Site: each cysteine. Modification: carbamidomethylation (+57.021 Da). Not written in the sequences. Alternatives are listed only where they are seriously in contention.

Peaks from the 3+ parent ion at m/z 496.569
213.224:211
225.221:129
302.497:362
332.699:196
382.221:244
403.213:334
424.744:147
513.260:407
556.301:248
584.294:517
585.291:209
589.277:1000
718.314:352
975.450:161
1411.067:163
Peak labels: 403.213 -> y3; 589.277 -> y5; 718.314 -> y6; 382.221 -> b4; 513.260 -> b5; 584.294 -> b6; 556.301 -> a6
Best hit: RGPAMAWEGEPMR, probability 99%
Explained intensity: 66%; Bond coverage: 6 of 12; Protein: Epithelial discoidin domain-containing receptor 1 (DDR1, Q08345); Protein positions: 307-319; Organism: Homo sapiens

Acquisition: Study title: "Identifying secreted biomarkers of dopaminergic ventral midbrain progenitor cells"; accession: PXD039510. The specimen is from Homo sapiens. Experimental condition: method: label-free LC-MS/MS, Q Exactive HF-X. Digest: trypsin. Fragmentation used: HCD.